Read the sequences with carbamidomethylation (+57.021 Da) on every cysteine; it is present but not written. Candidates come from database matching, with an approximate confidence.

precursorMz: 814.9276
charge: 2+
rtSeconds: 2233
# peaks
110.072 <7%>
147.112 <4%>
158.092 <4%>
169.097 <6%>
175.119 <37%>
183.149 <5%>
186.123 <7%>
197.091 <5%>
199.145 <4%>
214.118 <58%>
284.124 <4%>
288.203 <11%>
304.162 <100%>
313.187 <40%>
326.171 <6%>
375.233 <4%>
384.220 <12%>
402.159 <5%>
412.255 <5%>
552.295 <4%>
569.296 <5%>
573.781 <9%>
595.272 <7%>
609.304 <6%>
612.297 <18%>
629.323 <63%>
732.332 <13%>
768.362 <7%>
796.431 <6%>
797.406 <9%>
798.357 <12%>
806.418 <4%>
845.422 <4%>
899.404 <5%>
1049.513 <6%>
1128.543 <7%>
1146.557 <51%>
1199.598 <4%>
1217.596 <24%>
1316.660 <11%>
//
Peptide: VNVVAPGFIHTDMTK, firm, 99%
Modifications: none
Elemental formula: C73H117N19O21S
Calculated monoisotopic mass: 1627.8392 Da
Intensity explained: 48%
Cleavages seen: 9 of 14
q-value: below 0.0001
Protein's organism: Bos taurus
Stretches of unproven order: V1-N2, G7-F8, T11-T14
Ion assignments:
y1	147.112
y5	595.272
y6	732.332
y7	845.422
y9	1049.513
y10	1146.557
y10^2	573.781
y11	1217.596
y11^2	609.304
y12	1316.660
b2	214.118
b3	313.187
b4	412.255
y10-H2O	1128.543
y11-H2O	1199.598
b2-NH3	197.091
a2	186.123
p-NH3^2	806.418
int. AP	169.097
int. VV	199.145
int. PGFIH	552.295
Imm-H	110.072

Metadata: Material from Bos taurus was analysed. Protease used: trypsin. Peptides were fragmented with HCD and the spectra were recorded on Q Exactive HF.